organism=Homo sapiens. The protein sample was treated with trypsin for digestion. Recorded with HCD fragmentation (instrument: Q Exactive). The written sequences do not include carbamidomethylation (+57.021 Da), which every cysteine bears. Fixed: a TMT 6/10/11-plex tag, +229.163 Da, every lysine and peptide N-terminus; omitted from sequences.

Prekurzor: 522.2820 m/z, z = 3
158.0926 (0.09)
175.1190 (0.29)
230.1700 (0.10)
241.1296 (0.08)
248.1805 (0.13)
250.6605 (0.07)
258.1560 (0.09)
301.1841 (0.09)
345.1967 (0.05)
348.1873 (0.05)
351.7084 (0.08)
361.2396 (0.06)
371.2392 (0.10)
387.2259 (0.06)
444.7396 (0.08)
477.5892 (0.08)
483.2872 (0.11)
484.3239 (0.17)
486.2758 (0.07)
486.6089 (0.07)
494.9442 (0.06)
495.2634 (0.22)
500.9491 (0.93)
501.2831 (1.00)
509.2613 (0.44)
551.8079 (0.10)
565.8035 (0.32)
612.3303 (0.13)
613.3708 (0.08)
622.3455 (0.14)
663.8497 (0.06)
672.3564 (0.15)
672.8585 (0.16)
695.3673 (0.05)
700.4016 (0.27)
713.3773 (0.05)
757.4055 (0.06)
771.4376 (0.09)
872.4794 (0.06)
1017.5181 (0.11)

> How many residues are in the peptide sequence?
11 residues.

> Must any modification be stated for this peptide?
Yes, it carries oxidation on M10.

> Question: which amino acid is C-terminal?
Arginine [R].

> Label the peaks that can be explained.
- 175.12: y1
- 250.66: b2 2+
- 444.74: b6 2+
- 1017.52: b7
- 509.26: b7 2+
- 565.80: b8 2+
- 622.35: b9 2+
- 158.09: y1-NH3
- 258.16: y2-CH4SO
- 371.24: y3-CH4SO
- 484.32: y4-CH4SO
- 613.37: y5-CH4SO
- 700.40: y6-CH4SO
- 771.44: y7-CH4SO
- 872.48: y8-CH4SO
- 483.29: b2-NH3
- 612.33: b3-NH3
- 713.38: b4-NH3
- 500.95: p-CH4SO 3+
- 230.17: tag ion
- 501.28: p-CH4SO 3+ isotope

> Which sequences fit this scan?
NRETASELLM[Oxidation]R
Est. probability: 0.99